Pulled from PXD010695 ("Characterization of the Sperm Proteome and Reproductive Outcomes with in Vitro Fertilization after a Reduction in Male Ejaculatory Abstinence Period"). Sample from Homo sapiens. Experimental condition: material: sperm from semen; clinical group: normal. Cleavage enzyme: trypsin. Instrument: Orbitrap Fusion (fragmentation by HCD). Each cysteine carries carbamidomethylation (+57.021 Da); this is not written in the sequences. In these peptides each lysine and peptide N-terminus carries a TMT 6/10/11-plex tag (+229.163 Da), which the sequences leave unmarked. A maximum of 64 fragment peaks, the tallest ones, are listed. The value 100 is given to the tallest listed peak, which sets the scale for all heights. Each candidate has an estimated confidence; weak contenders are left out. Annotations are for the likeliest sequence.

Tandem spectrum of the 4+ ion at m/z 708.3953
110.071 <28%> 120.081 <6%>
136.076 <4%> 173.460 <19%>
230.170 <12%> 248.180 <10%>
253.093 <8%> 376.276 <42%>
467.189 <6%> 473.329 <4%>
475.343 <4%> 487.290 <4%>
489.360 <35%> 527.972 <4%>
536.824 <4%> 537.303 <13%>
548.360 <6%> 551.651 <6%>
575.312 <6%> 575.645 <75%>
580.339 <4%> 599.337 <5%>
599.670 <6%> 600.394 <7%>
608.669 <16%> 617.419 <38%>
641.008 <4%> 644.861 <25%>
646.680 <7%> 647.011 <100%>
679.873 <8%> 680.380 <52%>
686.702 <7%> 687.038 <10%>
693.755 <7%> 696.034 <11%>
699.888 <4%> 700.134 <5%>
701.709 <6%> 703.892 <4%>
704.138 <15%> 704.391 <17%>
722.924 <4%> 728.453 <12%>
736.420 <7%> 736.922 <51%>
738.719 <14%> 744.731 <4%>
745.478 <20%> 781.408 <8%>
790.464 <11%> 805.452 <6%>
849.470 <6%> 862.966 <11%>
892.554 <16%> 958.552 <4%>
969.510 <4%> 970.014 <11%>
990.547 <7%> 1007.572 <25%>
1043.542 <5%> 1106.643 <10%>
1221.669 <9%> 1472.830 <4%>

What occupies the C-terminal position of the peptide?
Lysine, i.e. K.

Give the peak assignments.
| m/z | ion |
|---|---|
| 376.276 | y1 |
| 489.360 | y2 |
| 617.419 | y3 |
| 745.478 | y4 |
| 892.554 | y5 |
| 1007.572 | y6 |
| 1106.643 | y7 |
| 1221.669 | y8 |
| 679.873 | y9²⁺ |
| 487.290 | b4²⁺ |
| 536.824 | b5²⁺ |
| 580.339 | b6²⁺ |
| 644.861 | b7²⁺ |
| 680.380 | b8²⁺ |
| 1472.830 | b9 |
| 736.922 | b9²⁺ |
| 805.452 | b10²⁺ |
| 537.303 | b10³⁺ |
| 862.966 | b11²⁺ |
| 575.645 | b11³⁺ |
| 608.669 | b12³⁺ |
| 970.014 | b13²⁺ |
| 647.011 | b13³⁺ |
| 1043.542 | b14²⁺ |
| 696.034 | b14³⁺ |
| 738.719 | b15³⁺ |
| 781.408 | b16³⁺ |
| 600.394 | y3-NH3 |
| 728.453 | y4-NH3 |
| 990.547 | y6-NH3 |
| 703.892 | prec-H2O⁴⁺ |
| 704.138 | prec-NH3⁴⁺ |
| 253.093 | int HD |
| 467.189 | int HDVD |
| 110.071 | immonium H |
| 120.081 | immonium F |
| 230.170 | whole tag |
| 704.391 | prec-NH3⁴⁺ M+1 |

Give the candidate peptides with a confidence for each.
QKEEVSEALHDVDFQQLK (firm, 99%)

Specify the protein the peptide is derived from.
Cilia- and flagella-associated protein 263 (CFAP263, Q9H0I3), residues 209 to 226.

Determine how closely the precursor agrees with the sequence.
The calculated m/z comes out at 708.3943, for an error of +1.4 ppm.

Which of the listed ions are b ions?
b4, b5, b6, b7, b8, b9, b10, b11, b12, b13, b14, b15 and b16.